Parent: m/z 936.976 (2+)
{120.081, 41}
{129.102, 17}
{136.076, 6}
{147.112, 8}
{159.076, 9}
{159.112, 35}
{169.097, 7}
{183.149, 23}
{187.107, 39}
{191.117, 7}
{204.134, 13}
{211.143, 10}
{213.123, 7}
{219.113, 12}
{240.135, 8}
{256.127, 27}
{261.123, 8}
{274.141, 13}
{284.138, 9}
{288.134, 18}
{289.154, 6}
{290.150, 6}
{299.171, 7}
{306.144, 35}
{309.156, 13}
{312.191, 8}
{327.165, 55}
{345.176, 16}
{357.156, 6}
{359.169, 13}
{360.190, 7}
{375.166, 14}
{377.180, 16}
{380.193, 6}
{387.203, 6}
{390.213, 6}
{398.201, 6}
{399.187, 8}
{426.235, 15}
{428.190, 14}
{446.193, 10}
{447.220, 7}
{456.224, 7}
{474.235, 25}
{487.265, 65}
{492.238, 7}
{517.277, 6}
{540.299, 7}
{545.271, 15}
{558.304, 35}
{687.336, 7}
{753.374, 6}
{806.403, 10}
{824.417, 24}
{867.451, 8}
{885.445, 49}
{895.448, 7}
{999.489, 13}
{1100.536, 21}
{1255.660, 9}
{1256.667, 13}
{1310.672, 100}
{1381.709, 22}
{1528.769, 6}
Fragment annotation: 147.11 = y1; 204.13 = y2; 390.21 = y3; 487.27 = y4; 558.30 = y5; 885.45 = y8; 999.49 = y9; 1100.54 = y10; 1310.67 = y12; 1381.71 = y13; 1528.77 = y14; 187.11 = b2; 274.14 = b3; 345.18 = b4; 129.10 = y1-H2O; 169.10 = b2-H2O; 256.13 = b3-H2O; 327.17 = b4-H2O; 474.24 = b5-H2O; 545.27 = b6-H2O; 159.11 = a2; 159.08 = internal-SA; 183.15 = internal-PI-CO; 191.12 = internal-AF-CO; 211.14 = internal-PI; 219.11 = internal-AF; 284.14 = internal-PW; 288.13 = internal-SAF-H2O; 290.15 = internal-AFA; 306.14 = internal-SAF; 312.19 = internal-PIT; 377.18 = internal-SAFA; 387.20 = internal-AFAP; 399.19 = internal-PTEA; 426.24 = internal-PITN; 120.08 = Imm-F
Peptide candidates:
1) SVSAFAPITNPTEAPWGK - 99%
Mods: none
Calculated mass: 1871.9418 Da
Bond coverage: 13 of 17
From protein: S-formylglutathione hydrolase (PCOR1329_LOCUS68901, A0ABN9WR49)
Stretches of unproven order: S1-V2, P7-I8, P11-E13

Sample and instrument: The sample derives from Prorocentrum donghaiense. Conditions of this sample: material: cells (field phytoplankton); setting: coastal sea, dinoflagellate bloom area; extract: tryptic peptides, high-pH reversed-phase fraction. Protein digestion was performed with trypsin. MS instrument: Q Exactive HF | fragmentation: HCD.